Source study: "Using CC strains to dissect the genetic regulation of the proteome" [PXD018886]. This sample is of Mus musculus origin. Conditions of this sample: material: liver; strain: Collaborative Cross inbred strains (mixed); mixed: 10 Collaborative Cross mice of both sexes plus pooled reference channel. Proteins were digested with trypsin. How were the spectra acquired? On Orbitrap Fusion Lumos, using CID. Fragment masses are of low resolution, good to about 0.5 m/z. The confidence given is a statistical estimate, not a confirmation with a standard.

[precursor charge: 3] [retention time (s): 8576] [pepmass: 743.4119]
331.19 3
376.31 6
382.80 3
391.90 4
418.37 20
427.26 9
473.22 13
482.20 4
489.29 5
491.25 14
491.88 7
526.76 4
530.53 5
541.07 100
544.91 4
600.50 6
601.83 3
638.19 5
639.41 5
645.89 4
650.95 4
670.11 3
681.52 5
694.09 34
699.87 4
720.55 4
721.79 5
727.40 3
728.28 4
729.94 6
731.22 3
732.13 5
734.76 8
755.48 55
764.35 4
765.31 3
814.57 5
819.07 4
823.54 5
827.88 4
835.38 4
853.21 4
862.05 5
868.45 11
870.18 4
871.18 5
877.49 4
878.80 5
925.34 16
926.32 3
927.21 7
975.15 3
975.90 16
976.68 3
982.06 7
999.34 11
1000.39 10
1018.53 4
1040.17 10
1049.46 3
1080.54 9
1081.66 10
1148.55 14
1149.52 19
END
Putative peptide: [+229.1629]-TPPLGSAQVPLADC[+57.0215]VLTFL
Posterior probability: 60%
Alternatives: nothing close
Fragment annotation: 331.19 b1, 427.26 b7 2+, 491.25 b8 2+, 541.07 b9 2+, 868.45 b15 2+, 925.34 b16 2+, 975.90 b17 2+, 1040.17 b18-H2O 2+, 1080.54 b9, 1148.55 y10